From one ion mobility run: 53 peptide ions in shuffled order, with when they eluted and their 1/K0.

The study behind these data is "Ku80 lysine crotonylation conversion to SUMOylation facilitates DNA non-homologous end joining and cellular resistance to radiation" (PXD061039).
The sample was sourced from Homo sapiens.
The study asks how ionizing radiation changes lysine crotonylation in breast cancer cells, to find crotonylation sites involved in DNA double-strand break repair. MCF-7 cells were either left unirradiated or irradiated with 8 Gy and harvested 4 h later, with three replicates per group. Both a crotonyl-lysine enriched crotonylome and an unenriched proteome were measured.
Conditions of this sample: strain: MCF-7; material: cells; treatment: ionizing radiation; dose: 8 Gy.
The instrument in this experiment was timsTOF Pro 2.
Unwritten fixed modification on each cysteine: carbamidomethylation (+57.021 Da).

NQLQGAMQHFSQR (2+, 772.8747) RT 19.3 min; 1/K0 = 1.076
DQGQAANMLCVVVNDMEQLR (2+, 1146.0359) RT 85.7 min; 1/K0 = 1.261
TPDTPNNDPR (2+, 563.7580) RT 3.8 min; 1/K0 = 0.891
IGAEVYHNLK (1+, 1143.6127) RT 11.6 min; 1/K0 = 1.064
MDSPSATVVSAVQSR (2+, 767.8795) RT 31.5 min; 1/K0 = 1.033
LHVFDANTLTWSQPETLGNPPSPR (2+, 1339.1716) RT 58.6 min; 1/K0 = 1.336
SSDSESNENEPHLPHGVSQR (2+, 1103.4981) RT 8.5 min; 1/K0 = 1.166
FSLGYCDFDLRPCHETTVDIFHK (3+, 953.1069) RT 58.9 min; 1/K0 = 1.050
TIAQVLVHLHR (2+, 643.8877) RT 27.0 min; 1/K0 = 0.999
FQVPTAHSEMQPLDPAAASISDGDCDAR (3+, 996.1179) RT 48.7 min; 1/K0 = 1.026
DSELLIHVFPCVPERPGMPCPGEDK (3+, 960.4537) RT 61.9 min; 1/K0 = 1.045
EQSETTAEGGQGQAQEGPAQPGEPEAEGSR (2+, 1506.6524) RT 10.9 min; 1/K0 = 1.275
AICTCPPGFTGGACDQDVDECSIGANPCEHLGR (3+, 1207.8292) RT 43.5 min; 1/K0 = 1.093
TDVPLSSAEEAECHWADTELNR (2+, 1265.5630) RT 51.2 min; 1/K0 = 1.309
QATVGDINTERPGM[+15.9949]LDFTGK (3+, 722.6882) RT 34.6 min; 1/K0 = 0.930
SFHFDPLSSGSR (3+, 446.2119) RT 30.8 min; 1/K0 = 0.774
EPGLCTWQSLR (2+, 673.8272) RT 38.3 min; 1/K0 = 0.960
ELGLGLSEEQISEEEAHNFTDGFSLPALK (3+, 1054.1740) RT 78.9 min; 1/K0 = 1.076
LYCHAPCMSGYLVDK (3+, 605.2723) RT 30.4 min; 1/K0 = 0.840
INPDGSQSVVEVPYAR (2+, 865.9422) RT 35.2 min; 1/K0 = 1.070
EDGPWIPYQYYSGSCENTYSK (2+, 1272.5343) RT 54.1 min; 1/K0 = 1.260
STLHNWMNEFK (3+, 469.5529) RT 33.2 min; 1/K0 = 0.764
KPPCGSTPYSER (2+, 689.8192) RT 4.5 min; 1/K0 = 0.963
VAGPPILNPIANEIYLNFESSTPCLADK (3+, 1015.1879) RT 85.7 min; 1/K0 = 1.091
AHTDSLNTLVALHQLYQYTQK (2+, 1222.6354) RT 56.6 min; 1/K0 = 1.356
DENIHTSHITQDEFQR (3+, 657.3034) RT 13.9 min; 1/K0 = 0.840
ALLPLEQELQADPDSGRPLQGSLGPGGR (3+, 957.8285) RT 61.1 min; 1/K0 = 1.026
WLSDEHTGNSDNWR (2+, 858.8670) RT 18.9 min; 1/K0 = 1.063
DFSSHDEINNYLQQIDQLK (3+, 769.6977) RT 66.4 min; 1/K0 = 0.902
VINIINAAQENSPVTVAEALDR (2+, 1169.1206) RT 73.7 min; 1/K0 = 1.302
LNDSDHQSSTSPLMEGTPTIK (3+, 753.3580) RT 28.3 min; 1/K0 = 0.912
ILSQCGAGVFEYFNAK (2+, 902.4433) RT 58.7 min; 1/K0 = 1.124
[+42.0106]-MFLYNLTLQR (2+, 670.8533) RT 86.5 min; 1/K0 = 0.979
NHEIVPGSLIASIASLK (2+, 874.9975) RT 68.3 min; 1/K0 = 1.117
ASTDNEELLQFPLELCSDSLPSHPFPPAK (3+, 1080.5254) RT 77.9 min; 1/K0 = 1.067
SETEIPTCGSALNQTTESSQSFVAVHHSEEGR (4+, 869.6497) RT 33.9 min; 1/K0 = 1.041
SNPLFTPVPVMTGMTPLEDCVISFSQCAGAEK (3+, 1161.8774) RT 85.9 min; 1/K0 = 1.122
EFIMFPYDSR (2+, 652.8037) RT 57.4 min; 1/K0 = 0.952
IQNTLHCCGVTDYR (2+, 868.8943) RT 13.2 min; 1/K0 = 1.087
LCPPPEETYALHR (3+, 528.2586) RT 22.6 min; 1/K0 = 0.863
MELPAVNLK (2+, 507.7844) RT 41.1 min; 1/K0 = 0.858
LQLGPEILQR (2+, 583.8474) RT 45.2 min; 1/K0 = 0.913
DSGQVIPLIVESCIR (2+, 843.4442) RT 68.1 min; 1/K0 = 1.087
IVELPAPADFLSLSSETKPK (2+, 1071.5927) RT 70.6 min; 1/K0 = 1.242
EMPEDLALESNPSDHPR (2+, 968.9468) RT 29.8 min; 1/K0 = 1.224
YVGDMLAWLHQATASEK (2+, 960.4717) RT 66.8 min; 1/K0 = 1.237
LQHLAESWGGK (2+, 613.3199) RT 12.6 min; 1/K0 = 0.932
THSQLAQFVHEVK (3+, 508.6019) RT 18.0 min; 1/K0 = 0.832
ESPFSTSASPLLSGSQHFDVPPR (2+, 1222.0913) RT 55.6 min; 1/K0 = 1.294
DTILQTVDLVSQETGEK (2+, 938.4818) RT 66.6 min; 1/K0 = 1.142
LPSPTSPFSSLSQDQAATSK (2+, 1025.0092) RT 45.5 min; 1/K0 = 1.191
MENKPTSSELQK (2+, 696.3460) RT 5.2 min; 1/K0 = 0.977
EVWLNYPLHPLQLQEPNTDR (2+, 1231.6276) RT 63.9 min; 1/K0 = 1.324